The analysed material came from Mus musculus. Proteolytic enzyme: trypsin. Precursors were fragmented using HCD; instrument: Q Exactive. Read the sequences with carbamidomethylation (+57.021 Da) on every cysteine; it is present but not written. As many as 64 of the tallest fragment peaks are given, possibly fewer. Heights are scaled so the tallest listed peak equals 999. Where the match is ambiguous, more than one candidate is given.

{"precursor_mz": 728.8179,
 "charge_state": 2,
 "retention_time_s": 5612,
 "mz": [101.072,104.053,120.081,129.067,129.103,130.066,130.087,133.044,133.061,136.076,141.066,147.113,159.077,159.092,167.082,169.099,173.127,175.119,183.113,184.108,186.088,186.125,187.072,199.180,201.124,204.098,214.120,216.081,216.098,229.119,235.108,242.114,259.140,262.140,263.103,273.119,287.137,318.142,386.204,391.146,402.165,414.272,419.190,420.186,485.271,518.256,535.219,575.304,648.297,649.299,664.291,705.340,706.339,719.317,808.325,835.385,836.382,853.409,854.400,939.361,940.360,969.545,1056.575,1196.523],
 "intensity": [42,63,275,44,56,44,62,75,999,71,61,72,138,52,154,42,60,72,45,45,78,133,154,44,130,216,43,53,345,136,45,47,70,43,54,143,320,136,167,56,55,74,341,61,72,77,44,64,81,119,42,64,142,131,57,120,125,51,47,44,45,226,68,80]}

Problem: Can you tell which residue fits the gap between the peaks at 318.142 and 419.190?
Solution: Observed 101.048, residue mass 101.048, matched to threonine (T).

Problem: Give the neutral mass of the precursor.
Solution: 1455.621 Da, from (m/z − 1.00728) × 2.

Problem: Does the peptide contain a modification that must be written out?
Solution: No.

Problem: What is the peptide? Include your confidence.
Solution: FDTGNLCMVTGGAN
Confidence in the match: 99%

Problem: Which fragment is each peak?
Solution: {"immonium M": 104.053, "immonium F": 120.081, "immonium C(cam)": 133.044, "y1": 133.061, "y2-18": 186.088, "y2-17": 187.072, "y2": 204.098, "internal-TGG": 216.098, "a2": 235.108, "b2": 263.103, "internal-TGN": 273.119, "internal-TGGA": 287.137, "y4": 318.142, "internal-TGNL": 386.204, "internal-CMV": 391.146, "y5-17": 402.165, "y5": 419.190, "y6": 518.256, "b5": 535.219, "b6": 648.297, "y7": 649.299, "b7": 808.325, "b8": 939.361, "b8 M+1": 940.360, "b11": 1196.523}